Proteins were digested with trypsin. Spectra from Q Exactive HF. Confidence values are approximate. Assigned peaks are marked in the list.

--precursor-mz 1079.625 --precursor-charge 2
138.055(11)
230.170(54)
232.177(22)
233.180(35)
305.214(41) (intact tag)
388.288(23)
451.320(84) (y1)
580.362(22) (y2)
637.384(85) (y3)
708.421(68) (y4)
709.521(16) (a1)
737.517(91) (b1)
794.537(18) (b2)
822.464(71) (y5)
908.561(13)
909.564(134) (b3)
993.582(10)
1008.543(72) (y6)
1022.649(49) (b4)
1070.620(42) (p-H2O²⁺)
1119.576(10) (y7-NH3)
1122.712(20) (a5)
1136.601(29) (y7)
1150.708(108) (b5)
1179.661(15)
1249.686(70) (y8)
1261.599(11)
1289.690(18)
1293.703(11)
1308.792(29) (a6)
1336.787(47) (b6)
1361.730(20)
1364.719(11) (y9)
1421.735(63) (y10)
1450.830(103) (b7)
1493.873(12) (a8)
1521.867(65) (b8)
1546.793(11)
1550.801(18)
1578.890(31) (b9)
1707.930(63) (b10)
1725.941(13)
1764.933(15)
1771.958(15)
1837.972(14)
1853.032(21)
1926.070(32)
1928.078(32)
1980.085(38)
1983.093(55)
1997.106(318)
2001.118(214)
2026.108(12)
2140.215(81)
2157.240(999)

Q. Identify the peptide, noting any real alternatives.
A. (tmtpro)-K(tmtpro)GDLQWNAGEK(tmtpro) [99%]

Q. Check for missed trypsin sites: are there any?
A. Missed sites: 1, after K1.